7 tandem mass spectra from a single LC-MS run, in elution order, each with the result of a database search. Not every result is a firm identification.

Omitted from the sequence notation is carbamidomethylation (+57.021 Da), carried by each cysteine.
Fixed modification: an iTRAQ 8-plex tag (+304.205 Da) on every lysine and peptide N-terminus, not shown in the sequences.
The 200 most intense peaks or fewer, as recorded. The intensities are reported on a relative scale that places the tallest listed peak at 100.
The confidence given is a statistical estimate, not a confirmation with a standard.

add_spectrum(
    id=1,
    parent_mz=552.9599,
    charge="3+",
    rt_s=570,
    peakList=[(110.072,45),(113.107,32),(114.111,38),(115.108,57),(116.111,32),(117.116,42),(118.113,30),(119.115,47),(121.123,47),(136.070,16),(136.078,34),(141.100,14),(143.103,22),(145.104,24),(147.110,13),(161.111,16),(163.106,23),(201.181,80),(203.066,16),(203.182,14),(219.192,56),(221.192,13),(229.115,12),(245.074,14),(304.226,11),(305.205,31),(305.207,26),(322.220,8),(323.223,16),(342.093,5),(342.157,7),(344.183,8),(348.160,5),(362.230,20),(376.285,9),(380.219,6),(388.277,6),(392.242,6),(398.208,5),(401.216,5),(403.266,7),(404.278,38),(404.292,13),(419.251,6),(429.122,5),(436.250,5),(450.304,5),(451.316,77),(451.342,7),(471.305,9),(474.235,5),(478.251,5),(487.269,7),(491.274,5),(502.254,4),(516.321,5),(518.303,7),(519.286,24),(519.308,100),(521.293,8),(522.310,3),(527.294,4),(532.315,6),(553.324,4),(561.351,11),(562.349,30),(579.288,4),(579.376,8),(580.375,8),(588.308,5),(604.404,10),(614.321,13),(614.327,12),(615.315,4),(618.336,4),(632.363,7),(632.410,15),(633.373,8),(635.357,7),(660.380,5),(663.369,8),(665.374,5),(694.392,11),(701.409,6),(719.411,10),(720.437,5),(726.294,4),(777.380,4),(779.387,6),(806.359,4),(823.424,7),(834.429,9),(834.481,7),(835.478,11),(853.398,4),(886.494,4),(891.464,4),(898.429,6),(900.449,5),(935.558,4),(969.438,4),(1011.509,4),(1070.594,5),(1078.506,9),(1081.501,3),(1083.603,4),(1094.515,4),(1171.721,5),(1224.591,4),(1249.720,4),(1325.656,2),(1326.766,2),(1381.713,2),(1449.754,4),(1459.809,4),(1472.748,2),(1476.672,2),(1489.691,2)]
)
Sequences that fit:
1) VDISDEN(+0.98)QK | 98%
Theoretical neutral mass: 1655.8828 Da; Mass error: -15.0 ppm; Neutral mass: 1655.858 Da; Residues the ladder does not order: none
Identified fragments: 519.308 b(2)+, 451.316 y(1)+, 115.108 reporter ion, 119.115 reporter ion, 121.123 reporter ion, 117.116 reporter ion, 114.111 reporter ion, 404.278 b(1)+, 113.107 reporter ion, 116.111 reporter ion, 562.349 y(2)-NH3+, 118.113 reporter ion, 305.207 cleaved tag, 632.410 b(3)+, 694.392 y(3)+, 604.404 a(3)+, 719.411 b(4)+, 1078.506 b(7)+, 376.285 a(1)+, 834.429 b(5)+, 579.376 y(2)+, 823.424 y(4)+, 701.409 b(4)-H2O+

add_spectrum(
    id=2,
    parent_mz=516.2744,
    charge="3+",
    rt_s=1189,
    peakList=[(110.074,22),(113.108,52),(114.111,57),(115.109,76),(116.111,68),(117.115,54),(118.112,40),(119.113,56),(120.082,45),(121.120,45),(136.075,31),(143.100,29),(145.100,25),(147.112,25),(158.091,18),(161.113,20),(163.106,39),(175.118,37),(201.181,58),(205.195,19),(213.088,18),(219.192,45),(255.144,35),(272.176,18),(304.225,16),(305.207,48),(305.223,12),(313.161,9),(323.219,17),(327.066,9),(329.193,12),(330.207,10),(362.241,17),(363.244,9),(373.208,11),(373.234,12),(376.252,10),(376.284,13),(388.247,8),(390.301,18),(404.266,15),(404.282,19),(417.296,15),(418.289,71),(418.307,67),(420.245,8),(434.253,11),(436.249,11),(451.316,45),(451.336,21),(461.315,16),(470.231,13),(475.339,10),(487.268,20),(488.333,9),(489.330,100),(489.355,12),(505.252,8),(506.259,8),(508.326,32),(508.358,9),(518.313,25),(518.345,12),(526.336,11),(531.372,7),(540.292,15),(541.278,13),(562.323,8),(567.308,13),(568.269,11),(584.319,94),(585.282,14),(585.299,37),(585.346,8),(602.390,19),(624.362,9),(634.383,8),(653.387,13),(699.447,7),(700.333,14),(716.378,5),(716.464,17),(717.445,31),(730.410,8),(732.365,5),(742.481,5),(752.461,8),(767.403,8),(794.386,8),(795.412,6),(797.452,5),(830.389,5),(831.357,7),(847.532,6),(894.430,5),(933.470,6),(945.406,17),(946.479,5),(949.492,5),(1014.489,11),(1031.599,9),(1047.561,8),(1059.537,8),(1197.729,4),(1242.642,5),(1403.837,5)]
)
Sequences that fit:
1) IAINMDPN(+0.98)TPR | 55%
2) IAIN(+0.98)MDPNTPR | 15%
3) IAINMDPNTPR via the M+1 peak | 15%
Neutral mass: 1545.801 Da
Identified fragments, taking the likeliest candidate: 489.330 b(2)+, 115.109 reporter ion, 418.289 b(1)+, 116.111 reporter ion, 114.111 reporter ion, 119.113 reporter ion, 117.115 reporter ion, 113.108 reporter ion, 305.207 cleaved tag, 121.120 reporter ion, 118.112 reporter ion, 175.118 y(1)+, 585.299 y(5)+, 255.144 y(2)-NH3+, 158.091 y(1)-NH3+, 272.176 y(2)+, 390.301 a(1)+, 945.406 y(8)+, 716.464 b(4)+, 700.333 y(6)+, 567.308 y(5)-H2O+, 470.231 y(4)-H2O+, 568.269 y(5)-NH3+, 373.208 y(3)+, 1059.537 b(7)+, 699.447 b(4)-NH3+, 831.357 y(7)+, 847.532 b(5)+

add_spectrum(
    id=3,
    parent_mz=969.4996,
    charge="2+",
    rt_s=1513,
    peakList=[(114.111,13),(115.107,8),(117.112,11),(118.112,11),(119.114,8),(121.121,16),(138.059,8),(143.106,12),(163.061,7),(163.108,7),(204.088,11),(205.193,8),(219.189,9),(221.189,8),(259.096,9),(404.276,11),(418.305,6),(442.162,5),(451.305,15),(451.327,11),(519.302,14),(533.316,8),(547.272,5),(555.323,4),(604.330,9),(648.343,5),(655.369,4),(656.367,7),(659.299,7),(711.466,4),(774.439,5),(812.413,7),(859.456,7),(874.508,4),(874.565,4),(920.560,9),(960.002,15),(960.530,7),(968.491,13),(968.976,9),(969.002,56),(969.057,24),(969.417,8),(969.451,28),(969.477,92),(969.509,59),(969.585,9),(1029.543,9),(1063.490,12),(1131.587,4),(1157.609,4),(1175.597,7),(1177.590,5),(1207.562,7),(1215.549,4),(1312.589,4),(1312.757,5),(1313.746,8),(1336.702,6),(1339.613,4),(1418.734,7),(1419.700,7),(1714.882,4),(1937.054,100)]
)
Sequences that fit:
1) VDHEYDYLFK via the M+1 peak | 99%
Theoretical neutral mass: 1936.0192 Da; Neutral mass: 1936.985 Da (M+1 peak); Residues the ladder does not order: E4-D6
Identified fragments: 969.002 p++, 121.121 reporter ion, 960.002 p-H2O++, 519.302 b(2)+, 114.111 reporter ion, 1063.490 b(6)+, 404.276 b(1)+, 451.327 y(1)+, 117.112 reporter ion, 118.112 reporter ion, 115.107 reporter ion, 119.114 reporter ion, 960.530 p-NH3++, 656.367 b(3)+, 1418.734 y(8)+, 442.162 int YDY, 874.508 y(4)+, 1339.613 b(8)+, 711.466 y(3)+

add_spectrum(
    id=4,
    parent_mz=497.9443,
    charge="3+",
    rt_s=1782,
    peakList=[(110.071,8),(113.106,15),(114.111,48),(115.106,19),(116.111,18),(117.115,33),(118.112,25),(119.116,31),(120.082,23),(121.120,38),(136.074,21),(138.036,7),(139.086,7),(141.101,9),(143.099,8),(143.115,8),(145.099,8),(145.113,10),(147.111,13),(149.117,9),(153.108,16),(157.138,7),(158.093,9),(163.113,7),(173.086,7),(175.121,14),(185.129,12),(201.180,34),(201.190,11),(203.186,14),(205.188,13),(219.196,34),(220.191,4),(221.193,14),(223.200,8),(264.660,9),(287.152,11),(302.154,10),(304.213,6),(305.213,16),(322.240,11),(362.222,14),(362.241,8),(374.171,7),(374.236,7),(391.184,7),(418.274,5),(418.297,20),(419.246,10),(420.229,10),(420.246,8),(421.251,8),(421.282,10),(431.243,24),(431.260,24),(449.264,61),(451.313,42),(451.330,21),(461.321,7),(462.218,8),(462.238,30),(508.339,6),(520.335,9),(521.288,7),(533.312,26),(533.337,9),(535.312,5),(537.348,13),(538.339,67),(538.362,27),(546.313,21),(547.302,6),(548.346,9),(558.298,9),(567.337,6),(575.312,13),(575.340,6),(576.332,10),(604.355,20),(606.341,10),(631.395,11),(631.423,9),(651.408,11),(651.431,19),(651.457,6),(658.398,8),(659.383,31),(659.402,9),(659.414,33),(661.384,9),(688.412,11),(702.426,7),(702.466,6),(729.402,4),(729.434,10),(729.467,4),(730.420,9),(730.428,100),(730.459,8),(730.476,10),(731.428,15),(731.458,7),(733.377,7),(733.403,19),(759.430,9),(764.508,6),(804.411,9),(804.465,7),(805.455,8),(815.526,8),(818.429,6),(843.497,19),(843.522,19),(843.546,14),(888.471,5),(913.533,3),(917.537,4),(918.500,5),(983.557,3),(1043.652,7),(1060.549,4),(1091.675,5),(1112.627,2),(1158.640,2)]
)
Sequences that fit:
1) IN(+0.98)AEALLASER | 90%
Theoretical neutral mass: 1490.8247 Da; Mass error: -9.1 ppm; Neutral mass: 1490.811 Da; Residues the ladder does not order: S9-E10
Identified fragments: 114.111 reporter ion, 121.120 reporter ion, 117.115 reporter ion, 119.116 reporter ion, 462.238 y(4)+, 533.312 b(2)+, 118.112 reporter ion, 418.297 b(1)+, 604.355 b(3)+, 115.106 reporter ion, 733.403 b(4)+, 116.111 reporter ion, 305.213 cleaved tag, 113.106 reporter ion, 175.121 y(1)+, 575.312 y(5)+, 688.412 y(6)+, 759.430 y(7)+, 558.298 y(5)-NH3+, 158.093 y(1)-NH3+, 374.171 y(3)-NH3+, 804.465 b(5)+, 391.184 y(3)+, 888.471 y(8)+, 917.537 b(6)+

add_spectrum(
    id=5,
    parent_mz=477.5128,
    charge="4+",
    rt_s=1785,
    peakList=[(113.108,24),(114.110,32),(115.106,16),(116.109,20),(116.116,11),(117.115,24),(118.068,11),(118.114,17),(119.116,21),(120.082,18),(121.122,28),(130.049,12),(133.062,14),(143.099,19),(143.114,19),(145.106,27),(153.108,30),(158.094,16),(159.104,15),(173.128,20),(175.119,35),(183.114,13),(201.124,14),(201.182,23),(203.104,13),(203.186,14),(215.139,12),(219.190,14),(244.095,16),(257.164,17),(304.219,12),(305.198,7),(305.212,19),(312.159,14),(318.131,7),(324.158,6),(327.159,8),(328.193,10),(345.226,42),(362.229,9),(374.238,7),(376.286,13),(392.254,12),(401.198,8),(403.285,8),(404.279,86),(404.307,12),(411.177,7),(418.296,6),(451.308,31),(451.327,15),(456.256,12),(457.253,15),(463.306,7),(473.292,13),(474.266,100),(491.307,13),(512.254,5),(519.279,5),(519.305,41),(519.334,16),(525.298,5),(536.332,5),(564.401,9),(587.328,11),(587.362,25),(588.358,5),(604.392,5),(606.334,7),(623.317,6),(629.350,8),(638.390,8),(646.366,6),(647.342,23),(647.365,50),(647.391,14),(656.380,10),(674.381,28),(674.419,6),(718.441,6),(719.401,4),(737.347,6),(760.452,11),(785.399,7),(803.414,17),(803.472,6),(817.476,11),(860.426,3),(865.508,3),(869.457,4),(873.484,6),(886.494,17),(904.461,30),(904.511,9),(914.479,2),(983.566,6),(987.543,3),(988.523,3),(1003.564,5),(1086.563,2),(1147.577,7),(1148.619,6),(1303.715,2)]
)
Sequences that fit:
1) VN(+0.98)QIGSVTESIEAVR | 98%
Theoretical neutral mass: 1906.0314 Da; Mass error: -4.9 ppm; Neutral mass: 1906.022 Da; Residues the ladder does not order: A13-V14
Identified fragments: 474.266 y(4)+, 404.279 b(1)+, 647.365 b(3)+, 345.226 y(3)+, 519.305 b(2)+, 175.119 y(1)+, 114.110 reporter ion, 904.461 y(8)+, 674.381 y(6)+, 121.122 reporter ion, 587.362 y(5)+, 113.108 reporter ion, 117.115 reporter ion, 119.116 reporter ion, 116.109 reporter ion, 173.128 int VT-CO, 305.212 cleaved tag, 803.414 y(7)+, 257.164 y(2)-NH3+, 886.494 b(6)-H2O+, 118.114 reporter ion, 158.094 y(1)-NH3+, 115.106 reporter ion, 244.095 int N(+0.98)Q, 457.253 y(4)-NH3+, 201.124 int VT, 183.114 int VT-H2O, 491.307 a(2)+, 376.286 a(1)+, 456.256 y(4)-H2O+, 817.476 b(5)+, 760.452 b(4)+, 116.116 reporter ion, 328.193 y(3)-NH3+, 656.380 y(6)-H2O+, 904.511 b(6)+, 629.350 b(3)-H2O+, 401.198 int SIEA, 785.399 y(7)-H2O+, 1147.577 y(11)+, 318.131 int TES, 588.358 y(5)+ M+1, 1003.564 b(7)+, 1303.715 b(10)-NH3+

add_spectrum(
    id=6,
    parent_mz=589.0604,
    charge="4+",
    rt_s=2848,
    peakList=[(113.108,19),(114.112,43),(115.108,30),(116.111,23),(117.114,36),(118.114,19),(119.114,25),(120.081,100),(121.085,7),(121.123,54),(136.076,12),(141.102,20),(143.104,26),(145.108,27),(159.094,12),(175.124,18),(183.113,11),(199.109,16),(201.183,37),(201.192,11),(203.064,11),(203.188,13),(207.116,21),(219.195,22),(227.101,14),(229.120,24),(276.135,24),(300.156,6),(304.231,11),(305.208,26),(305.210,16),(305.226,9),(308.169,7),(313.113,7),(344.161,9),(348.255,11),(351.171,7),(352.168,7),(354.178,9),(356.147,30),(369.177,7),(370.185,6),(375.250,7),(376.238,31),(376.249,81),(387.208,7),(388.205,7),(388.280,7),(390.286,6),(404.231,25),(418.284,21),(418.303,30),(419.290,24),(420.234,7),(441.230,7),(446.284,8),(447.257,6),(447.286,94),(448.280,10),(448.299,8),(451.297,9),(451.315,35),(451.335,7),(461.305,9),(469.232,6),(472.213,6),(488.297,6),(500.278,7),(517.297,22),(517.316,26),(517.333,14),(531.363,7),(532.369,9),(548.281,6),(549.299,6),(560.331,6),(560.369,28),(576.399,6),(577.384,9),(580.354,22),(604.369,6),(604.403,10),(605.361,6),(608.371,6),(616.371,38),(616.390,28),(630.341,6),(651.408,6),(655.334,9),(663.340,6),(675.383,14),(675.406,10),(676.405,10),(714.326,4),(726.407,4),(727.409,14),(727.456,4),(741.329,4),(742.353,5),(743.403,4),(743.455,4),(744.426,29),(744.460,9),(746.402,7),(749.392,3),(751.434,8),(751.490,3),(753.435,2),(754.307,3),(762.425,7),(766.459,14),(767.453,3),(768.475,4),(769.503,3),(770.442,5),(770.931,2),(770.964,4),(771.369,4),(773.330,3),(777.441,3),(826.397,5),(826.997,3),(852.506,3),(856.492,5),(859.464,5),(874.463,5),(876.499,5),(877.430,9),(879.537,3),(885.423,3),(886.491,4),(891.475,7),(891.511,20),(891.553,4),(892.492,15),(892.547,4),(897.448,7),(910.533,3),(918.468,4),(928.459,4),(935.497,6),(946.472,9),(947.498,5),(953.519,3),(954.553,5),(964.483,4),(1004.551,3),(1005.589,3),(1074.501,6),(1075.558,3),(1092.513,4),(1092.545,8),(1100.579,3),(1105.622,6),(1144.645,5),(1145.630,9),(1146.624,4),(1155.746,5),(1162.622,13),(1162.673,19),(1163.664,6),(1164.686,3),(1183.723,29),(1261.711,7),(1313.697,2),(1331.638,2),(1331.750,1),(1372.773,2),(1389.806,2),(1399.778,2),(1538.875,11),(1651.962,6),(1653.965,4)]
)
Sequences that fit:
1) AAIDSN(+0.98)SQVGTIFQVLQTR | 85%
2) AAIDSNSQ(+0.98)VGTIFQVLQTR | 10%
Too few site-determining ions to place the modification firmly.
Theoretical neutral mass: 2352.2592 Da; Mass error: -19.8 ppm; Neutral mass: 2352.212 Da; Residues the ladder does not order: Q17-T18
Identified fragments, taking the likeliest candidate: 447.286 b(2)+, 376.249 b(1)+, 114.112 reporter ion, 616.371 y(5)+, 117.114 reporter ion, 115.108 reporter ion, 744.426 y(6)+, 560.369 b(3)+, 517.316 y(4)+, 119.114 reporter ion, 404.231 y(3)+, 419.290 a(2)+, 116.111 reporter ion, 891.511 y(7)+, 113.108 reporter ion, 118.114 reporter ion, 1162.673 y(10)+, 175.124 y(1)+, 305.210 cleaved tag, 727.409 y(6)-NH3+, 348.255 a(1)+, 675.406 b(4)+, 877.430 b(6)+, 1145.630 y(10)-NH3+, 946.472 b(7)-H2O+, 532.369 a(3)+, 1092.545 b(8)+, 500.278 y(4)-NH3+, 1261.711 y(11)+, 387.208 y(3)-NH3+, 897.448 y(16)++, 762.425 b(5)+, 300.156 int AID, 1105.622 y(9)+, 1163.664 y(10)+ M+1, 1074.501 b(8)-H2O+, 859.464 b(6)-H2O+, 874.463 y(7)-NH3+, 1144.645 y(10)-H2O+, 726.407 y(6)-H2O+, 1146.624 y(10)-NH3+ M+1, 964.483 b(7)+, 1164.686 y(10)+ M+2, 1004.551 y(8)+, 1075.558 b(8)-NH3+, 1331.638 b(11)-H2O+, 1372.773 y(12)-NH3+, 1389.806 y(12)+

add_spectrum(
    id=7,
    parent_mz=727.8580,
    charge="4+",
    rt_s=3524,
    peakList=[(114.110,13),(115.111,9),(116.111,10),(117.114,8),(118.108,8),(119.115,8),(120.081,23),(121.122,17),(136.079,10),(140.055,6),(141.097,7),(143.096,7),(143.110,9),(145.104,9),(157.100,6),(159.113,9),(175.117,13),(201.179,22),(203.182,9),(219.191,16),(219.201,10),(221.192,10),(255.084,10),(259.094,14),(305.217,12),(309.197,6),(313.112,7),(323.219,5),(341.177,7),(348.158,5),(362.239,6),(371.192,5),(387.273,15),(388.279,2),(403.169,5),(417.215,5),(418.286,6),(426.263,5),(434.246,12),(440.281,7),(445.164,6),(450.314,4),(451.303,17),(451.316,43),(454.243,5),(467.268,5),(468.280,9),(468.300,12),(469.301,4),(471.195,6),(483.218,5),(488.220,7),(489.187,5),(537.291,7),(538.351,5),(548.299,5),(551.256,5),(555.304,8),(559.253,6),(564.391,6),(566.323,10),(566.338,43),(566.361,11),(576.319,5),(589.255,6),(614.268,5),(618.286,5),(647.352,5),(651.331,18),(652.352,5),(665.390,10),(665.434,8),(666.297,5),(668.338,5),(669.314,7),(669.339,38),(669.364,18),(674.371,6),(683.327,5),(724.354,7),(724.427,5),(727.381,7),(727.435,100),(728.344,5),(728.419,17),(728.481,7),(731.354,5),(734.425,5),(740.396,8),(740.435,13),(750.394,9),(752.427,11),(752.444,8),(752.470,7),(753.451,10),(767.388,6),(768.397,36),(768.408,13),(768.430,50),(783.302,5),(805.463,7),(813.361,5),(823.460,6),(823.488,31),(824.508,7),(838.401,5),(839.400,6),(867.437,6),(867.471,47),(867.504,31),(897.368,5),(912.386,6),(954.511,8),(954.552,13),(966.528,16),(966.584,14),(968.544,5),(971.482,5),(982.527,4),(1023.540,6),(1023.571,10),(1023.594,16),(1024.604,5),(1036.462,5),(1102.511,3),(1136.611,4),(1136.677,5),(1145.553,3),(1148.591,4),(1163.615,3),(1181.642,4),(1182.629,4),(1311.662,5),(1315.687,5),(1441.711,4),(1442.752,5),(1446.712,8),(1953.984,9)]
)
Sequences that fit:
1) YSNVVVGLNDTMEN(+0.98)LMASVDK | 55%
2) YSNVVVGLNDTMENLMASVDK via the M+1 peak | 20%
3) YSNVVVGLN(+0.98)DTMENLMASVDK | 20%
Neutral mass: 2907.403 Da
Identified fragments, taking the likeliest candidate: 768.430 b(4)+, 451.316 y(1)+, 566.338 y(2)+, 669.339 b(3)+, 823.488 y(5)+, 867.504 b(5)+, 651.331 b(3)-H2O+, 121.122 reporter ion, 966.584 b(6)+, 114.110 reporter ion, 305.217 cleaved tag, 116.111 reporter ion, 1023.571 b(7)+, 136.079 imm. Y, 468.280 b(1)+, 115.111 reporter ion, 750.394 b(4)-H2O+, 118.108 reporter ion, 954.511 y(6)+, 117.114 reporter ion, 119.115 reporter ion, 752.444 y(4)+, 555.304 b(2)+, 665.434 y(3)+, 805.463 y(5)-H2O+, 440.281 a(1)+, 537.291 b(2)-H2O+, 1136.677 b(8)+, 1311.662 y(9)+, 647.352 y(9)-H2O++, 1442.752 y(10)+, 734.425 y(4)-H2O+, 1182.629 y(8)+

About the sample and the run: The analysed material came from Arachis hypogaea. Proteomic identification and quantitation of peanut shells under different treatment conditions. Samples were iTRAQ-labelled, pooled into two multiplexed sets, and each set was separated into high-pH reversed-phase fractions analysed by LC-MS/MS. Recorded for this sample: run type: fraction series; material: shell; extract: high-pH reversed-phase peptide fraction; itraq channels: mixed treatment conditions. Peptides were produced with trypsin as the protease. Spectrometer: TripleTOF 5600.